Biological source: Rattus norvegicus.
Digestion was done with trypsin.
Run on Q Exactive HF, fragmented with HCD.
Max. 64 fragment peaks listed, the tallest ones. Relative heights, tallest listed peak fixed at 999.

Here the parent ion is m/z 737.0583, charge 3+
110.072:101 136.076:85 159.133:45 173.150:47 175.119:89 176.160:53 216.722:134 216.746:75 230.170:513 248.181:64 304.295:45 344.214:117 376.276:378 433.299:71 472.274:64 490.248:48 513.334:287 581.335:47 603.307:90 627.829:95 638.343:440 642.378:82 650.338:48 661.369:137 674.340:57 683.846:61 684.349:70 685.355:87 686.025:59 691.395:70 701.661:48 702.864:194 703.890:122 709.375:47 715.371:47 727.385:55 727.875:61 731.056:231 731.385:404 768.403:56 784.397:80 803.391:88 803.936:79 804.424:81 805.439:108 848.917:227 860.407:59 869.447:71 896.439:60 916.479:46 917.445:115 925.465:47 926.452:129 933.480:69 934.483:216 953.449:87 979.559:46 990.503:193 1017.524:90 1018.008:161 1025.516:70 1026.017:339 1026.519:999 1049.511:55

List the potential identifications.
{"[TMT6plex]-NQMAEK[TMT6plex]DEYEHK[TMT6plex]": 0.99}

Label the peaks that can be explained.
[(110.072, "immonium H"), (136.076, "immonium Y"), (230.170, "tag ion"), (344.214, "b1+"), (376.276, "y1+"), (472.274, "b2+"), (513.334, "y2+"), (603.307, "b3+"), (638.343, "b7++"), (642.378, "y3+"), (702.864, "b8++"), (703.890, "y7++"), (731.056, "parent-H2O+++"), (731.385, "parent-NH3+++"), (768.403, "y8++"), (784.397, "b9++"), (803.391, "b5+"), (805.439, "y4+"), (848.917, "b10++"), (869.447, "y10++"), (916.479, "y5-H2O+"), (917.445, "b11++"), (933.480, "y11++"), (934.483, "y5+"), (1049.511, "y6+")]

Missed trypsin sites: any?
Number missed: 1, directly after K6.

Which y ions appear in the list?
y1, y2, y3, y4, y5, y6, y7, y8, y10 and y11.

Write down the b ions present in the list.
b1, b2, b3, b5, b7, b8, b9, b10 and b11.